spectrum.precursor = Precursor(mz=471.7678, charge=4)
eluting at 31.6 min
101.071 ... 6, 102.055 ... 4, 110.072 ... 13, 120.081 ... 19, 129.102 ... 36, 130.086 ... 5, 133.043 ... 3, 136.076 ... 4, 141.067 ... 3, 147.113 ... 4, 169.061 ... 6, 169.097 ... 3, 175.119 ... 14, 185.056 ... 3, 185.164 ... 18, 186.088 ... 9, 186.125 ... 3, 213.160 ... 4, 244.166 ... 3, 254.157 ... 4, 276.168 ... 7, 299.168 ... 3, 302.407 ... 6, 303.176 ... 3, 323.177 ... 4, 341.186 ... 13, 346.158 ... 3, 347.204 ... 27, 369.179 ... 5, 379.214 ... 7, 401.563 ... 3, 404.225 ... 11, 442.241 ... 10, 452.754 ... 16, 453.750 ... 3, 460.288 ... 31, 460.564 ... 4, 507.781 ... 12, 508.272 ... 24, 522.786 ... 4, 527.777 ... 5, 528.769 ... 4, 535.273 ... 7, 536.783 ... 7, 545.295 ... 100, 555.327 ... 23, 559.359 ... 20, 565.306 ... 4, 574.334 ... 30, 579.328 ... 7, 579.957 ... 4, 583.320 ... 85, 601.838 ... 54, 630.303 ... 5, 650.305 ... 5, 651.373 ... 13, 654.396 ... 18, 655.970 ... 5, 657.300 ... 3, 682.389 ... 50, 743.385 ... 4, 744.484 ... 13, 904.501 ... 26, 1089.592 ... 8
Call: RPSEIVIGQC[Carbamidomethyl]K[Carbamidomethyl]VIATR (prob. 0.90)
Modified residues: carbamidomethylation on C10 and carbamidomethylation on K11 | Matched intensity: 72% | Source protein: Histidine-rich glycoprotein (HRG, P04196) | Location: 96-111 | Order not fixed by the main ion series: R1-P2, E4-I5, G8-Q9
Peak annotations:
101.071 ... 6 Imm-Q, 102.055 ... 4 Imm-E, 110.072 ... 13 ?, 120.081 ... 19 ?, 129.102 ... 36 ?, 130.086 ... 5 ?, 133.043 ... 3 Imm-C(cam), 136.076 ... 4 ?, 141.067 ... 3 ?, 147.113 ... 4 ?, 169.061 ... 6 ?, 169.097 ... 3 ?, 175.119 ... 14 y1, 185.056 ... 3 ?, 185.164 ... 18 internal IV-CO, 186.088 ... 9 internal GQ, 186.125 ... 3 ?, 213.160 ... 4 internal IV, 244.166 ... 3 ?, 254.157 ... 4 b2, 276.168 ... 7 y2, 299.168 ... 3 ?, 302.407 ... 6 ?, 303.176 ... 3 ?, 323.177 ... 4 b3-H2O, 341.186 ... 13 b3, 346.158 ... 3 internal C[Carbamidomethyl]K[Carbamidomethyl], 347.204 ... 27 y3, 369.179 ... 5 ?, 379.214 ... 7 ?, 401.563 ... 3 y10+++, 404.225 ... 11 ?, 442.241 ... 10 ?, 452.754 ... 16 y7++, 453.750 ... 3 ?, 460.288 ... 31 y4, 460.564 ... 4 ?, 507.781 ... 12 y8-H2O++, 508.272 ... 24 y8-NH3++, 522.786 ... 4 ?, 527.777 ... 5 ?, 528.769 ... 4 ?, 535.273 ... 7 ?, 536.783 ... 7 y9-NH3++, 545.295 ... 100 y9++, 555.327 ... 23 a5, 559.359 ... 20 y5, 565.306 ... 4 b5-H2O, 574.334 ... 30 ?, 579.328 ... 7 ?, 579.957 ... 4 ?, 583.320 ... 85 b5, 601.838 ... 54 y10++, 630.303 ... 5 ?, 650.305 ... 5 ?, 651.373 ... 13 y11++, 654.396 ... 18 a6, 655.970 ... 5 ?, 657.300 ... 3 ?, 682.389 ... 50 b6, 743.385 ... 4 ?, 744.484 ... 13 y6, 904.501 ... 26 y7, 1089.592 ... 8 y9

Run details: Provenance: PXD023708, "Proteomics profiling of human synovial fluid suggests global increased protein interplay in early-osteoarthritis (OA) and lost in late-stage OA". The sample material stems from Homo sapiens. The sample: material: synovial fluid; clinical group: knee osteoarthritis. The sample was digested using trypsin. Instrument: Q Exactive HF-X; fragmentation: HCD.